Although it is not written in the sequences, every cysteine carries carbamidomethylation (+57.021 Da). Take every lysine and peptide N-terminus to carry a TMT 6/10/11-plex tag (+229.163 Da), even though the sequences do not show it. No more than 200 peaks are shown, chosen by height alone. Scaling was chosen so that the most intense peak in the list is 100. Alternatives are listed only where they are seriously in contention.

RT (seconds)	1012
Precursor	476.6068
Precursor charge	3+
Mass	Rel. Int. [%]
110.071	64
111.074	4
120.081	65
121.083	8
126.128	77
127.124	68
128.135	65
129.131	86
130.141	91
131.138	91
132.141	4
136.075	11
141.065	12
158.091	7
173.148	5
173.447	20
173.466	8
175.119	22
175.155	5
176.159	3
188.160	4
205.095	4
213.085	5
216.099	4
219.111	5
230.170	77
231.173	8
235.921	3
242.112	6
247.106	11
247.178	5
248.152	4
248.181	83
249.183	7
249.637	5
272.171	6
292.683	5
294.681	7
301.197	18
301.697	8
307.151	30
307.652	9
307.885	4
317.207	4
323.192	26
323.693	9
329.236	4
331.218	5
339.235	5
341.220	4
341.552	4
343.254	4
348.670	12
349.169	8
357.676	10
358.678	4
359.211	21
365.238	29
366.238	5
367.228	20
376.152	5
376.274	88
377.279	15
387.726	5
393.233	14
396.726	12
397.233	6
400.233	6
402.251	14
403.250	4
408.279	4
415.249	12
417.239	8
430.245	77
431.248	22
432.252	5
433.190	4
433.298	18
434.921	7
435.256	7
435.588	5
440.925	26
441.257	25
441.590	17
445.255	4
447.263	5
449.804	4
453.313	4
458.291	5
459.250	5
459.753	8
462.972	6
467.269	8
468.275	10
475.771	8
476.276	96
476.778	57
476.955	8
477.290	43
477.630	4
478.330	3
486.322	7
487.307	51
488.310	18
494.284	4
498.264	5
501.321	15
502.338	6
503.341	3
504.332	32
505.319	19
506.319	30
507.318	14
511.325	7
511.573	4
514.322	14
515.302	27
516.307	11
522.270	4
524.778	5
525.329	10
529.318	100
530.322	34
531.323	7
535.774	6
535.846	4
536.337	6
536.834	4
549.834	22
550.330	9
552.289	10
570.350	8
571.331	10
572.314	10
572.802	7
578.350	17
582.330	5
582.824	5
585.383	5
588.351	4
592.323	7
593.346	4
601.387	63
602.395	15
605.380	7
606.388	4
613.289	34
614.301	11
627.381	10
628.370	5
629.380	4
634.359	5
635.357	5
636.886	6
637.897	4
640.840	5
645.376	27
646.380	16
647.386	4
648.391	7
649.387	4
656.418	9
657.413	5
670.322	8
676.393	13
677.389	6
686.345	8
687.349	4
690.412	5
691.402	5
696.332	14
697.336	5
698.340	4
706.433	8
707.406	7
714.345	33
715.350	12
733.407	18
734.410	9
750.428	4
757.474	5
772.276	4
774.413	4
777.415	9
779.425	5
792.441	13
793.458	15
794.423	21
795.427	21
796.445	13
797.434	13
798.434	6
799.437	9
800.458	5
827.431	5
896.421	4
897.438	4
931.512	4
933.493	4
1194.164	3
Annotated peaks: 376.274 is y1 +K | 504.332 is y2 +Q | 601.387 is y3 +P | 301.197 is y3^2 | 367.228 is b1 +H | 498.264 is b2 +M | 249.637 is b2^2 | 613.289 is b3 +D | 307.151 is b3^2 | 714.345 is b4 +T | 357.676 is b4^2 | 827.431 is b5 +L | 486.322 is y2-H2O | 487.307 is y2-NH3 | 292.683 is y3-NH3^2 | 696.332 is b4-H2O | 348.670 is b4-H2O^2 | 339.235 is a1 | 686.345 is a4 | 110.071 is H immonium | 230.170 is tag ion | 126.128 is reporter ion | 127.124 is reporter ion | 128.135 is reporter ion | 129.131 is reporter ion | 130.141 is reporter ion | 131.138 is reporter ion | 111.074 is H immonium isotope | 132.141 is reporter ion isotope | 231.173 is tag ion isotope | 301.697 is y3^2 isotope | 307.652 is b3^2 isotope | 349.169 is b4-H2O^2 isotope | 377.279 is y1 isotope | 488.310 is y2-NH3 isotope | 602.395 is y3 isotope | 687.349 is a4 isotope | 697.336 is b4-H2O isotope | 698.340 is b4-H2O 2nd isotope | 715.350 is b4 isotope
Hits:
#1 HMDTLPQK, probability 99%
Mods: only the fixed ones
Chemical formula: C57[13C]8H108N14[15N]2O17S
Theoretical neutral mass: 1426.8008 Da
Mass error: -1.6 ppm
Share of listed intensity explained: 39%
Cleavages seen: 7 of 7
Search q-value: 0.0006

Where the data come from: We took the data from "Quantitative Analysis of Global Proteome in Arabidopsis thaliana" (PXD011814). Sample from Arabidopsis thaliana. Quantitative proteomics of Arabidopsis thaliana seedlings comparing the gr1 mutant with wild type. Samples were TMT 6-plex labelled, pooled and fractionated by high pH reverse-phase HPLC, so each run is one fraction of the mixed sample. The sample: material: seedling. Proteins were digested with trypsin. The mass spectrometer used was Q Exactive, with HCD as the fragmentation method.